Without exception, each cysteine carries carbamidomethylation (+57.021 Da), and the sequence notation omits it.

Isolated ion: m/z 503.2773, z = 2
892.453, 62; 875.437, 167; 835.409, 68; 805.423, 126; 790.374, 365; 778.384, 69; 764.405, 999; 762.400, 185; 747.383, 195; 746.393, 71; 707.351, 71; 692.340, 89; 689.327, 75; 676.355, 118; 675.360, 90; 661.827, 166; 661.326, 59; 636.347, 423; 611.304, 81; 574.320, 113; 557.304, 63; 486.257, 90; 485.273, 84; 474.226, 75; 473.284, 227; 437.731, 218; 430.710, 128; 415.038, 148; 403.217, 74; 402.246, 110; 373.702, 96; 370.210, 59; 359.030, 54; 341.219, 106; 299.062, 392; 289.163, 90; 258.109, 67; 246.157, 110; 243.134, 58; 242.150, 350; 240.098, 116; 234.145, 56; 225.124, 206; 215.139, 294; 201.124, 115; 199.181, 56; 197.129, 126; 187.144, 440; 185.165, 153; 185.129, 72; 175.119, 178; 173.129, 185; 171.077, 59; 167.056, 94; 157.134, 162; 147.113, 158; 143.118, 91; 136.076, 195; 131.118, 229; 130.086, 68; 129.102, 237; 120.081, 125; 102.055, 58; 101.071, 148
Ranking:
  LQQYALNR [confident, 99%]
PTMs: none | Elemental formula: C44H72N14O13 | Monoisotopic mass: 1004.5403 Da | Precursor error: -0.3 ppm | Bonds covered: 6 of 7 | Order not shown by the fragments: L1-Q2
What each peak is:
mz,ion
101.07,Imm-Q
136.08,Imm-Y
175.12,y1
225.12,b2-NH3
242.15,b2
289.16,y2
370.21,b3
402.25,y3
473.28,y4
636.35,y5
747.38,y6-NH3
764.41,y6
875.44,y7-NH3

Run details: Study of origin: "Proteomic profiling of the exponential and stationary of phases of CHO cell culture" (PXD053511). Biological source: Cricetulus griseus. Experimental condition: strain: CHO-K1GS (non-antibody producing); material: cell pellet; medium: CD FortiCHO with 4 mM L-glutamine; treatment: cycloheximide before harvest; dose: 100 µg/ml for 5 min; time: 96 h (exponential phase). Protease for the digest: trypsin. Run on Orbitrap Eclipse, fragmented with HCD.